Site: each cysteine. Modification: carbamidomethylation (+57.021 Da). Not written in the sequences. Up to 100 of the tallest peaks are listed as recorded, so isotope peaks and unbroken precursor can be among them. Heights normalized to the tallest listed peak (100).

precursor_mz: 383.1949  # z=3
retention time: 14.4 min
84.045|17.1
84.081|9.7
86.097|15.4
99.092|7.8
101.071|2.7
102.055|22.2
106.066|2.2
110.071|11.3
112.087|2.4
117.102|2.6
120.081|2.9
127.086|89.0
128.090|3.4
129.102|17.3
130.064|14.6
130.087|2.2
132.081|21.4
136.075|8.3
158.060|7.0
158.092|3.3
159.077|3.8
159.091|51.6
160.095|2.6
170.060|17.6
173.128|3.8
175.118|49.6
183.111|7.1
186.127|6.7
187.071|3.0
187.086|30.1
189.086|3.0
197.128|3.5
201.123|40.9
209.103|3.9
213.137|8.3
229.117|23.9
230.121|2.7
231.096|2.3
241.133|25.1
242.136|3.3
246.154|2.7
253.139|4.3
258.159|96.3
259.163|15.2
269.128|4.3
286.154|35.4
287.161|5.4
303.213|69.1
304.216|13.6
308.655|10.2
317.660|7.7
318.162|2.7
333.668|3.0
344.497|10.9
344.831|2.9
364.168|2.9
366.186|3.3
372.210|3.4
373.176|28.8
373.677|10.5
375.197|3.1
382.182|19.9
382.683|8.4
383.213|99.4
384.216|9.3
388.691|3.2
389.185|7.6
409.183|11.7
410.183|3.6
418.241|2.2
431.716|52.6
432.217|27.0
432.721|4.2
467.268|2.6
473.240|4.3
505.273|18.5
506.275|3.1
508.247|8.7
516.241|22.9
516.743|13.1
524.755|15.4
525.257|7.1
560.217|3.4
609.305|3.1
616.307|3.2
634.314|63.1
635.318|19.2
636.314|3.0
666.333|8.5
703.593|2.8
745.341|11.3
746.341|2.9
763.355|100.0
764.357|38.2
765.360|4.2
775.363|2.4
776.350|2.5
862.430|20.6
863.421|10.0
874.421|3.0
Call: VWVEESDKR
How sure: very strong
Close rivals: n/a
Mods: none
Theoretical neutral mass: 1146.5669 Da
Order taken from the database: none
What each peak is:
mz,ion
84.045,immonium E-H2O
84.081,immonium K-NH3
102.055,immonium E
112.087,immonium R-NH3
158.092,y1-NH3
159.091,immonium W
160.095,immonium W M+1
175.118,y1
201.123,int. VE-CO
229.117,int. VE
230.121,int. VE M+1
253.139,y4(2+)
258.159,a2
259.163,a2 M+1
286.154,b2
303.213,y2
304.216,y2 M+1
308.655,y5-H2O(2+)
317.660,y5(2+)
318.162,y5(2+) M+1
373.176,y6-H2O(2+)
373.677,y6-H2O(2+) M+1
418.241,y3
431.716,y7(2+)
432.217,y7(2+) M+1
432.721,y7(2+) M+2
505.273,y4
506.275,y4 M+1
516.241,y8-NH3(2+)
516.743,y8-NH3(2+) M+1
524.755,y8(2+)
525.257,y8(2+) M+1
616.307,y5-H2O
634.314,y5
635.318,y5 M+1
745.341,y6-H2O
746.341,y6-H2O M+1
763.355,y6
764.357,y6 M+1
765.360,y6 M+2
862.430,y7

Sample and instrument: The sample was taken from Homo sapiens. Sample details: run type: fraction series; strain: Hep3B; material: cells; health: hepatocellular carcinoma; method: Q Exactive, data-dependent LC-MS/MS; fraction: fraction 19. Fragmentation type: HCD.